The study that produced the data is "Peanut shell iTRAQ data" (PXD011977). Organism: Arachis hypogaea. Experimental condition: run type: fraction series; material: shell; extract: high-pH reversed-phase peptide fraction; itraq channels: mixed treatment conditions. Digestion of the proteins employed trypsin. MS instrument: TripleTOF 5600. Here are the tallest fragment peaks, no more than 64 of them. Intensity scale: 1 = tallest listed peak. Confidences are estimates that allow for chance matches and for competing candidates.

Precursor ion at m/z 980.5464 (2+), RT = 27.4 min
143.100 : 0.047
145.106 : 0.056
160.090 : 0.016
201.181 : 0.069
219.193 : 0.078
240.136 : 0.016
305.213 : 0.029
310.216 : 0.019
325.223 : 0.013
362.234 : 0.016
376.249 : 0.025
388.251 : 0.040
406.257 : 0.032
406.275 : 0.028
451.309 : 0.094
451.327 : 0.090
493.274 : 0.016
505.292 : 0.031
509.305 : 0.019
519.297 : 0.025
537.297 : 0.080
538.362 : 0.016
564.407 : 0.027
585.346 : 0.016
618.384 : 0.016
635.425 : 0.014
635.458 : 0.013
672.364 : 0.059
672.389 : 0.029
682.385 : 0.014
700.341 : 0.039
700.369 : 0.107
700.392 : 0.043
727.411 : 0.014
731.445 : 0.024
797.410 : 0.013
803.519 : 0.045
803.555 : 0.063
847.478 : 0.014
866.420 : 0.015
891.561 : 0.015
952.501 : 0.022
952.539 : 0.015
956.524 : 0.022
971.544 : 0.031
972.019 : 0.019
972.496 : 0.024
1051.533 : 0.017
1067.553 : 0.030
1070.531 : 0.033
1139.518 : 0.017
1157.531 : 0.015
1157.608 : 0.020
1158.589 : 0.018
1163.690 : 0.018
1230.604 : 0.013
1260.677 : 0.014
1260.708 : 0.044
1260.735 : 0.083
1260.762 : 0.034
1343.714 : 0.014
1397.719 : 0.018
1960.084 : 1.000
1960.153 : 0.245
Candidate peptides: {"(+304.21)-TMYPSWSPAAIK(+304.21)": 0.99}
Chemical formula: C77[13C]14H142N20[15N]2O23S
Mass error: +1.7 ppm
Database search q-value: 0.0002
Peak assignments: 305.213 cleaved tag, 406.257 b1, 509.305 a2, 519.297 b2-H2O, 537.297 b2, 564.407 y2, 672.364 a3, 700.369 b3, 797.410 b4, 803.519 y5, 971.544 precursor-H2O^2, 972.019 precursor-NH3^2, 1070.531 b6, 1163.690 y8, 1260.735 y9, 1960.084 precursor